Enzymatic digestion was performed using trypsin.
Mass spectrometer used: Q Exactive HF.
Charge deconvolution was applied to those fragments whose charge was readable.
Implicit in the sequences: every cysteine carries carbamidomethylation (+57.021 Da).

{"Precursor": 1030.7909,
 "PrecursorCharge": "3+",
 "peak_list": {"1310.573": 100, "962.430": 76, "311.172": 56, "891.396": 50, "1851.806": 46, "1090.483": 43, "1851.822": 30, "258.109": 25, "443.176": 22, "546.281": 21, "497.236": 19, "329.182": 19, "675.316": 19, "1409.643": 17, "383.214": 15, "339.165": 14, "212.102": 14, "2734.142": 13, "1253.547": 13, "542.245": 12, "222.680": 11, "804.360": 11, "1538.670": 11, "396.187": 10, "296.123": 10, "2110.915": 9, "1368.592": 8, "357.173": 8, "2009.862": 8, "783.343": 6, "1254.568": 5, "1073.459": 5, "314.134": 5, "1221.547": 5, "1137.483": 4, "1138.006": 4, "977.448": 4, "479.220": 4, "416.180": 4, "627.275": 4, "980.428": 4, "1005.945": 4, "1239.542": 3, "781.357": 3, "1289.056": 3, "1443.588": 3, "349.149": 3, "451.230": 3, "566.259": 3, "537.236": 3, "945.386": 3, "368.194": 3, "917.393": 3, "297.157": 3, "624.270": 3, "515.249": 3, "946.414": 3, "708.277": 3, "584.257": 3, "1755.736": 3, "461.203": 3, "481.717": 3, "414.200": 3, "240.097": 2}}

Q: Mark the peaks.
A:
383.214 → y3+ +AHR
546.281 → y4+ +Y
675.316 → y5+ +E
804.360 → y6+ +E
891.396 → y7+ +S
962.430 → y8+ +A
481.717 → y8++
1090.483 → y9+ +Q
1253.547 → y10+ +Y
627.275 → y10++
1310.573 → y11+ +G
1409.643 → y12+ +V
1538.670 → y13+ +E
1851.822 → y16+ +PSE
2009.862 → y18+ +GT
2110.915 → y19+ +T
1137.483 → y20++ +Y
2734.142 → y25+
258.109 → b3+ +EAG
357.173 → b4+ +V
414.200 → b5+ +G
515.249 → b6+ +T
980.428 → b10+
1239.542 → b13+ +TGT
1073.459 → y9-NH3+
537.236 → y9-NH3++
917.393 → y16-H2O++
240.097 → b3-H2O+
339.165 → b4-H2O+
396.187 → b5-H2O+
497.236 → b6-H2O+
584.257 → b7-H2O+
1221.547 → b13-H2O+
329.182 → a4+
296.123 → internal PSE-H2O
314.134 → internal PSE
349.149 → internal GYQ
443.176 → internal PSEE
542.245 → internal PSEEV

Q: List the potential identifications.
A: EAGVGTSTNYTGTPSEEVGYQASEEYAHR (0.99)